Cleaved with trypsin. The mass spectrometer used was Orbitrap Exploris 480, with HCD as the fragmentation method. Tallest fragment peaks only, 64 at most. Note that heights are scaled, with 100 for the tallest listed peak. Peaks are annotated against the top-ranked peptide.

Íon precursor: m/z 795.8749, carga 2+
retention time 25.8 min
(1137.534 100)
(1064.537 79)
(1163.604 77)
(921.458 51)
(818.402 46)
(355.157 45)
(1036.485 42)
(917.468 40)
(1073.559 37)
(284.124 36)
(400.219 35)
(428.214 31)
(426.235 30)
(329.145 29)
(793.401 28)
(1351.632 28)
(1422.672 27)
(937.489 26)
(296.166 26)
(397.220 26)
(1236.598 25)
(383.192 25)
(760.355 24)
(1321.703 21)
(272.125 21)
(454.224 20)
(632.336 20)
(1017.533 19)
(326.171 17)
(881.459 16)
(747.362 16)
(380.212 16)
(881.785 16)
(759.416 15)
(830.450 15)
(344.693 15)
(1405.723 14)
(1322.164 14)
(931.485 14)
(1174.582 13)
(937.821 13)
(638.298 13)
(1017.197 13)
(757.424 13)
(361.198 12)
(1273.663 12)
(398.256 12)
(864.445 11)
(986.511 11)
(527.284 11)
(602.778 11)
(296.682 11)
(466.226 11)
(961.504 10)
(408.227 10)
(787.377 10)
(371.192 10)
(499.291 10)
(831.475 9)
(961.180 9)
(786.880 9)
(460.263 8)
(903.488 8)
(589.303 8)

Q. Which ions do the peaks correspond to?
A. y2 at 361.198, y3 at 460.263, y4 at 589.303, y6 at 793.401, y7 at 864.445, y8 at 921.458, y9 at 1036.485, y10 at 1137.534, y11 at 1236.598, y12 at 1351.632, y13 at 1422.672, y14 2+ at 760.355, b4 at 355.157, b5 at 454.224, a5 at 426.235, parent-H2O 2+ at 786.880, parent-NH3 2+ at 787.377, int PAD at 284.124, int PADV at 383.192

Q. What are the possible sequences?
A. APADVTDGAGFEVWR
ID confidence: 90%
Likely co-fragmented peptide: GVDGVVFVADSQIER, charge 2, m/z 795.91; its peaks: b3 at 272.125, b4 at 329.145, b5 at 428.214, b6 at 527.284, y5 at 632.336, y6 at 747.362, y7 at 818.402, y8 at 917.468, y9 at 1064.537, y10 at 1163.604